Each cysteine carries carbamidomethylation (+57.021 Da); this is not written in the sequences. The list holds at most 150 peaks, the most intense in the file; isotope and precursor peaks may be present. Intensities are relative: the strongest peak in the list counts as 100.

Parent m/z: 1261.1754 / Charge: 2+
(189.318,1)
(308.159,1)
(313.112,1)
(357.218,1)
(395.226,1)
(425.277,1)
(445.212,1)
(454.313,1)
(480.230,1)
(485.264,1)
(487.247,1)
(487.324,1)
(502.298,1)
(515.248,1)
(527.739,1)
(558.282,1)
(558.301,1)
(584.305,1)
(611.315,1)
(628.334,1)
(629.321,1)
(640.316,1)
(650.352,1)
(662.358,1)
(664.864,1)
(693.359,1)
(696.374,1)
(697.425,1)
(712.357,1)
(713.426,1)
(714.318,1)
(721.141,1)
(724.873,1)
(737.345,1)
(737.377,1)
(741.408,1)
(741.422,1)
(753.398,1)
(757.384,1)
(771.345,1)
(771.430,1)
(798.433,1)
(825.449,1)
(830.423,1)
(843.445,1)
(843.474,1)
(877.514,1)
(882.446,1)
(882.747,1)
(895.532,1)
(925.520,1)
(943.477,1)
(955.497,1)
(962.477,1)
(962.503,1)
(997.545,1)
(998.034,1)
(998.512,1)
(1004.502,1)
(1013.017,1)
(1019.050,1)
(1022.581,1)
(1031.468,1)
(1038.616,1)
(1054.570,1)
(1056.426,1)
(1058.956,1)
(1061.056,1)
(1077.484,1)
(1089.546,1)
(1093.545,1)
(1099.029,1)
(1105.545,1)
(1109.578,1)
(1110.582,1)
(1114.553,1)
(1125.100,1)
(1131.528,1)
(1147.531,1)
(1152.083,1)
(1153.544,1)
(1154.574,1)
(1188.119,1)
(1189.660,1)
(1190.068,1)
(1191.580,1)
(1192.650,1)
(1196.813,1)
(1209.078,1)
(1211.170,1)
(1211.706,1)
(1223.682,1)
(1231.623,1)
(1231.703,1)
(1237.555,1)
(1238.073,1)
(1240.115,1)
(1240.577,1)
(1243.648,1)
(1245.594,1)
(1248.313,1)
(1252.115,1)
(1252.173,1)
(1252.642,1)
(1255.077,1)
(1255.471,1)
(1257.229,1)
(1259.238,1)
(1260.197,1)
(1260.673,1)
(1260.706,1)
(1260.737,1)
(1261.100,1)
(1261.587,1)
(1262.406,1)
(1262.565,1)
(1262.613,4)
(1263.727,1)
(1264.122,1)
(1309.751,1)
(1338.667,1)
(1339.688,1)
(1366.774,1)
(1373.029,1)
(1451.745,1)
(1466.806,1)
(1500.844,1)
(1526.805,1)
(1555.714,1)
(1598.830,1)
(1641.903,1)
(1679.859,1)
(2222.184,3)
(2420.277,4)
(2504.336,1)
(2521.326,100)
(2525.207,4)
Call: AIDTNLLTTLQDLNIEHNQVQK, 0.60
Precursor neutral mass: 2520.336 Da
Ion assignments: 502.298 is y4, 753.398 is y6 +HN, 882.446 is y7 +E, 1109.578 is y9 +NI, 1679.859 is y14, 1061.056 is y18 2+, 2222.184 is y19 +T, 515.248 is b5, 628.334 is b6 +L, 741.408 is b7 +L, 1526.805 is b14, 1188.119 is b21 2+, 357.218 is y3-NH3, 485.264 is y4-NH3, 724.873 is y12-NH3 2+, 611.315 is b6-NH3, 825.449 is b8-NH3, 1252.173 is prec-H2O 2+, 1252.642 is prec-NH3 2+, 2521.326 is prec, 1110.582 is y9 M+1

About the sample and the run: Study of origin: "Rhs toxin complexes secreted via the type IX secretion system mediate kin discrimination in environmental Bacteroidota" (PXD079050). organism=Chryseobacterium nematophagum. Experimental condition: material: culture supernatant (secreted proteins); genotype: wild type; time: overnight culture; extract: TCA precipitation. Digest: trypsin. MS instrument: timsTOF HT.